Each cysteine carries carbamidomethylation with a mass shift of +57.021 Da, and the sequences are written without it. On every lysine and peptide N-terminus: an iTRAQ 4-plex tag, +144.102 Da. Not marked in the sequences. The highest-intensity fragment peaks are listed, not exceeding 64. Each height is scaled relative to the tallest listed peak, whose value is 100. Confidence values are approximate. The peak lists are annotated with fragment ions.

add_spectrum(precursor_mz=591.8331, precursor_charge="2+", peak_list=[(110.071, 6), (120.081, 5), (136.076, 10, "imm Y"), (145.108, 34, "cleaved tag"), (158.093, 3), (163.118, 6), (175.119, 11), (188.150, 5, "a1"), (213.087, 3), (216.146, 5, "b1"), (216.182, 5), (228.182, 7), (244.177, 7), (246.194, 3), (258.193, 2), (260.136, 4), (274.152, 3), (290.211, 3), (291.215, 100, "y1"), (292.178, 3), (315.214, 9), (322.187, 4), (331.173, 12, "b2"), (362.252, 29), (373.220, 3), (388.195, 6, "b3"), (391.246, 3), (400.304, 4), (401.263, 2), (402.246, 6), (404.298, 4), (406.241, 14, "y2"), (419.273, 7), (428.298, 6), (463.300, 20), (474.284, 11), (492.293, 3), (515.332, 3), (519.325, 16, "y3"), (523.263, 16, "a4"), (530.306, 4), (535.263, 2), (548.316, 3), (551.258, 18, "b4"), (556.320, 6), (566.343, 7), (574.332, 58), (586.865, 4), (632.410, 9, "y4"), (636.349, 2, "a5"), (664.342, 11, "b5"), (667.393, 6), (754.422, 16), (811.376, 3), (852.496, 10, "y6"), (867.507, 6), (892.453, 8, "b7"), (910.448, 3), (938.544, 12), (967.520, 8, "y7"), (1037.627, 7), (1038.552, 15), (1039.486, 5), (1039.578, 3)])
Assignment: ADGYLLDK
ID confidence: confident
Molecular formula: C48[13C]6H87N11[15N]2O16 | Calculated mass: 1181.6536 Da | Error: -1.6 ppm | Bonds covered: 7 of 7 | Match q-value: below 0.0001 | From protein: EF-hand domain-containing family member C2 (Efhc2, Q9D485) | Taxon: Mus musculus | Stretches of unproven order: none

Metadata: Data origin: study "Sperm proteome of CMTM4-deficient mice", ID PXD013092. The material is from Mus musculus. The sample: material: sperm; itraq mix: Cmtm4 knockout and wild type. enzyme=trypsin. Acquired on Q Exactive.